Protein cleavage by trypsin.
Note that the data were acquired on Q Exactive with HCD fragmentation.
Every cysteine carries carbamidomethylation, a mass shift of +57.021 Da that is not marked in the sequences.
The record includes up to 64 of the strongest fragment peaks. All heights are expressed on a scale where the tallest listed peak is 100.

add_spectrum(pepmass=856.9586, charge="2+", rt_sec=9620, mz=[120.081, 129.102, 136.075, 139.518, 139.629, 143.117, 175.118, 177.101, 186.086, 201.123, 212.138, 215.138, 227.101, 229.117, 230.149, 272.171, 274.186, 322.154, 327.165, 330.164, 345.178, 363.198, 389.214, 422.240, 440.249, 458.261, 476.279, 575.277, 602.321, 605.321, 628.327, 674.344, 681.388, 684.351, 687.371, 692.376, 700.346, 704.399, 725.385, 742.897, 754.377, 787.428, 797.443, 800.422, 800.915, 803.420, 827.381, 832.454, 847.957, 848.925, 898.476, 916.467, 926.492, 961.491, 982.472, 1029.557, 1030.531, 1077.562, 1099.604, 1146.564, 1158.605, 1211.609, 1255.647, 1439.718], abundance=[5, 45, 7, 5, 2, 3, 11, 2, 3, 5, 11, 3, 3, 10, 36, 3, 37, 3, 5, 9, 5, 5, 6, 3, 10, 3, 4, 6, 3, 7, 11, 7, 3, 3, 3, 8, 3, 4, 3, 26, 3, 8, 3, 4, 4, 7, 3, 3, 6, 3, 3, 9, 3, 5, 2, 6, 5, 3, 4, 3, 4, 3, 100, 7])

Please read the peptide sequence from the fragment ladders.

Precursor at m/z 856.9586 and 2+, hence neutral mass 1711.903 Da.

y ladder as read from the C-terminus, with water plus a proton (19.018) as the base:
y1 175.118: +156.100 = R
y2 274.186: +99.068 = V
y3 389.214: +115.028 = D
y(n) 575.277: +186.063 = a gap, perhaps W, or A + D, or E + G
y(n) 674.344: +99.067 = V
y(n) 787.428: +113.084 = L/I
y(n) 916.467: +129.039 = E
y(n) 1029.557: +113.090 = L/I
y(n) 1158.605: +129.048 = E
y(n) 1255.647: +97.042 = P
Remainder from the last y ion to MH+: 457.26 = a gap of unknown composition

Here is the b series, read from the N-terminus and starting from a proton (1.007):
b2 229.117: +228.110 = a gap, perhaps D + L/I, or E + V, or M + P
b3 330.164: +101.047 = T
b4 458.261: +128.097 = K
b6 684.351: +226.090 = a gap, perhaps E + P
b7 797.443: +113.092 = L/I
b(n) 1439.718: +642.275 = a gap of unknown composition
Whole peptide (MH+, less water) minus the last b ion: 255.18 = a gap, perhaps R + V

From these steps alone: [228.110 Da]TKPELELV[186.063 Da]DVR. I and L are not distinguished.

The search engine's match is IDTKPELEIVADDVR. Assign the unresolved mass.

228.110: ID, 228.111 by calculation
186.063: AD, 186.064 by calculation
Total: 1711.899 Da calculated, 1711.903 Da from the precursor.

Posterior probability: 99%
Fragment assignments: 1255.647 = y11 | 274.186 = y2 | 230.149 = internal TK | 742.897 = y13(2+) | 212.138 = internal TK-H2O | 628.327 = y11(2+) | 175.118 = y1 | 229.117 = b2 | 440.249 = b4-H2O | 330.164 = b3 | 916.467 = y8 | 692.376 = y12(2+) | 787.428 = y7 | 674.344 = y6 | 1439.718 = b13 | 847.957 = parent-H2O(2+) | 389.214 = y3 | 1029.557 = y9 | 575.277 = y5 | 201.123 = a2 | 345.178 = internal DTK | 327.165 = internal DTK-H2O | 1158.605 = y10 | 458.261 = b4 | 684.351 = b6 | 227.101 = internal PE | 797.443 = b7